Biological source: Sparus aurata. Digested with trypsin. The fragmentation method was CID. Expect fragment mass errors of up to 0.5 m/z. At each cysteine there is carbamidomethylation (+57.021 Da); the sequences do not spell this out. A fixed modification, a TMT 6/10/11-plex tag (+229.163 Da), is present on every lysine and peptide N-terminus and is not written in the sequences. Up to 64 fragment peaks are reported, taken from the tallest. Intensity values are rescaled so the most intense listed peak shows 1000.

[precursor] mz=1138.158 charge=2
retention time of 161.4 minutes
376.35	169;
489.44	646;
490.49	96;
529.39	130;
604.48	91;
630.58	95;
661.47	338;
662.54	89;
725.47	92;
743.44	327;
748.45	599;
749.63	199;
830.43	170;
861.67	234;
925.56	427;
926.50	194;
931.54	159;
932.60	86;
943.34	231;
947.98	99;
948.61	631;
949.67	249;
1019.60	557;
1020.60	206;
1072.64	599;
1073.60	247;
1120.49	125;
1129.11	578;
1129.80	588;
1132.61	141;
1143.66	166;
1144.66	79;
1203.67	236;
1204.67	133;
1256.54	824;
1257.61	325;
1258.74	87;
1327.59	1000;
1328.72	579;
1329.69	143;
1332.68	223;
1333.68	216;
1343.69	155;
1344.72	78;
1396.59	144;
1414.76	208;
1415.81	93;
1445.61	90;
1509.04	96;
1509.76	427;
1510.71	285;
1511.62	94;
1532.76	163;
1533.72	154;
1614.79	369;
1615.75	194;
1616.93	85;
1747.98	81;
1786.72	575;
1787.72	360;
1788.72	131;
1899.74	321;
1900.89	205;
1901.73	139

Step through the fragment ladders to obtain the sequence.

Precursor m/z = 1138.158, charge = 2+, neutral mass = 2274.301 Da.

y-ion ladder, read starting at the C-terminus, from H2O plus a proton (19.018):
y1 376.35: +357.33 = K(+229.16)
y2 489.44: +113.09 = L/I
y3 604.48: +115.04 = D
y4 661.47: +56.99 = G
y5 748.45: +86.98 = S
y6 861.67: +113.22 = L/I
y7 948.61: +86.94 = S
y8 1019.60: +70.99 = A
y9 1132.61: +113.01 = L/I
y10 1203.67: +71.06 = A
y11 1332.68: +129.01 = E
y12 1445.61: +112.93 = L/I
y13 1532.76: +87.15 = S
The whole peptide (MH+) lies 742.55 above the last y ion, matching maybe K(+229.16) + R, after taking off the terminal +229.16; order not shown

b-ion series, N-terminus onward, starting at 1.007 (a proton):
b? 529.39: +528.38 = maybe L/I + W, after taking off the terminal +229.16; order not shown
b? 630.58: +101.19 = T
b? 743.44: +112.86 = L/I
b? 830.43: +86.99 = S
b? 943.34: +112.91 = L/I
b? 1072.64: +129.30 = E
b? 1143.66: +71.02 = A
b? 1256.54: +112.88 = L/I
b? 1327.59: +71.05 = A
b? 1414.76: +87.17 = S
b? 1614.79: +200.03 = maybe A + E, or L/I + S, or T + V; order not shown
b? 1786.72: +171.93 = maybe A + T, or D + G; order not shown
From the end of the b ladder to the whole peptide (MH+, less water): 470.58 = maybe K(+229.16) + L/I; order not shown

These singly charged ions give only part of the sequence: [528.38]TLSLEALASLSGDLK. L is written for L/I.

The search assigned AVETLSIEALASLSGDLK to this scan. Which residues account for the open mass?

- [TMT6plex]-AVE: calculated 528.311, observed 528.38
Peptide mass: 2274.309 Da (calculated).

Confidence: 99%
Assigned peaks: 376.35 = y1, 489.44 = y2, 490.49 = y2 M+1, 529.39 = b3, 604.48 = y3, 630.58 = b4, 661.47 = y4, 662.54 = y4 M+1, 725.47 = b5-H2O, 743.44 = b5, 748.45 = y5, 749.63 = y5 M+1, 830.43 = b6, 861.67 = y6, 925.56 = b7-H2O, 926.50 = b7-H2O M+1, 931.54 = y7-NH3, 932.60 = y7-NH3 M+1, 943.34 = b7, 948.61 = y7, 949.67 = y7 M+1, 1019.60 = y8, 1020.60 = y8 M+1, 1072.64 = b8, 1073.60 = b8 M+1, 1129.11 = precursor-H2O++, 1132.61 = y9, 1143.66 = b9, 1144.66 = b9 M+1, 1203.67 = y10, 1204.67 = y10 M+1, 1256.54 = b10, 1257.61 = b10 M+1, 1327.59 = b11, 1328.72 = b11 M+1, 1332.68 = y11, 1333.68 = y11 M+1, 1414.76 = b12, 1415.81 = b12 M+1, 1445.61 = y12, 1532.76 = y13, 1533.72 = y13 M+1, 1614.79 = b14, 1615.75 = b14 M+1, 1786.72 = b16, 1787.72 = b16 M+1